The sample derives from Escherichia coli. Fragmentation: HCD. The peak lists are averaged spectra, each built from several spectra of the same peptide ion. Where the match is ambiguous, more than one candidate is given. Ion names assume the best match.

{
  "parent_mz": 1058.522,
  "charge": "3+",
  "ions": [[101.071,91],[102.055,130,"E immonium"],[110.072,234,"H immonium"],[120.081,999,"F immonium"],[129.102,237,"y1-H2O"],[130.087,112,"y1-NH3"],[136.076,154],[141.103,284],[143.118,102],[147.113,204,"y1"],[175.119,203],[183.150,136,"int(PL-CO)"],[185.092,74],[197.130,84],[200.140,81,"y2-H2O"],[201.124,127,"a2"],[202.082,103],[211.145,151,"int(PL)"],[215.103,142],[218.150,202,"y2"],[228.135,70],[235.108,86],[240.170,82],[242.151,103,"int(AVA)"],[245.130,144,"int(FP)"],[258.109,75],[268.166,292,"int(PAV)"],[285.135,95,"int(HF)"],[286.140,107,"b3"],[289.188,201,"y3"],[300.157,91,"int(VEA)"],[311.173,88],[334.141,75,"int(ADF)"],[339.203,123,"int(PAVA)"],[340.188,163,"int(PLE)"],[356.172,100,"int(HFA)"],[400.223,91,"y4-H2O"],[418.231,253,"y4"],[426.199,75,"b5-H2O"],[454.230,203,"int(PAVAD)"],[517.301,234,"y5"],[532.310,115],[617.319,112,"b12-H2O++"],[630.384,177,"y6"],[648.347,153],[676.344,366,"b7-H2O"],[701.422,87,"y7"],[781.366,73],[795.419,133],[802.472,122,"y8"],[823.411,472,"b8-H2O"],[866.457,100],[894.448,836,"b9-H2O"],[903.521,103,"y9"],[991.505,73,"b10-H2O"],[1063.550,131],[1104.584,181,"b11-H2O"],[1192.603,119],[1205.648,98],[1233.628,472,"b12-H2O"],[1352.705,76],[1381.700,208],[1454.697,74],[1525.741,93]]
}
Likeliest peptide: LDGASLHFAPLEFPAVADFEC(pyrocam)TTALVEAAK, very likely
Calculated monoisotopic mass: 3172.5427 Da; Share of listed intensity explained: 73%; Bond coverage: 10 of 29; Source protein: Uridine phosphorylase (udp, P12758); Residues: 116-145; Protein's organism: Escherichia coli